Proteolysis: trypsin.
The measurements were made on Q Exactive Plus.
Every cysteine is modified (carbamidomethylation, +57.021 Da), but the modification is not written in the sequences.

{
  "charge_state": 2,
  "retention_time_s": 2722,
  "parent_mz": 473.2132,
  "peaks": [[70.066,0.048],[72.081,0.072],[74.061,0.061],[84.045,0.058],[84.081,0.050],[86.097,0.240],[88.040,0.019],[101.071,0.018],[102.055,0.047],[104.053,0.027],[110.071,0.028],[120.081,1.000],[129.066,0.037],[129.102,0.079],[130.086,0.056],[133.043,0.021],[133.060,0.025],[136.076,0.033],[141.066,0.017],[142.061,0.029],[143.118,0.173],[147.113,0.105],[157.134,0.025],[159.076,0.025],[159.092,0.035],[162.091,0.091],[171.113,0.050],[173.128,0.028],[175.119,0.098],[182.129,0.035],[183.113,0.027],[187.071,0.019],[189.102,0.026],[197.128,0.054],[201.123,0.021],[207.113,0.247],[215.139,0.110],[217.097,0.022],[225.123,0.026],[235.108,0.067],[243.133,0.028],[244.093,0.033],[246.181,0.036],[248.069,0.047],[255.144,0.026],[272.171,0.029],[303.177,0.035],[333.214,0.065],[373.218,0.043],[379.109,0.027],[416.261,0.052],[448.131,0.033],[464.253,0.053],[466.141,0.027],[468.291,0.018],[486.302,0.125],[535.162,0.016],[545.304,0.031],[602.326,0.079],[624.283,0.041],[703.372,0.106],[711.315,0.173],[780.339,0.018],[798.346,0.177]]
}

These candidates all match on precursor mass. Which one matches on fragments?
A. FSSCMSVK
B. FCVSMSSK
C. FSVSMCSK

A, namely FSSCMSVK. In terms of matched b and y ions, the counts are 8 for A, 2 for B and 4 for C.

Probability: 0.99
Annotated peaks: 147.113 y1; 246.181 y2; 333.214 y3; 464.253 y4; 624.283 y5; 711.315 y6; 798.346 y7; 235.108 b2; 129.102 y1-H2O; 130.086 y1-NH3; 780.339 y7-H2O; 217.097 b2-H2O; 207.113 a2; 248.069 internal-SC; 379.109 internal-SCM; 466.141 internal-SSCM; 72.081 imm. V; 84.081 imm. K-NH3; 104.053 imm. M; 120.081 imm. F; 133.043 imm. C(cam)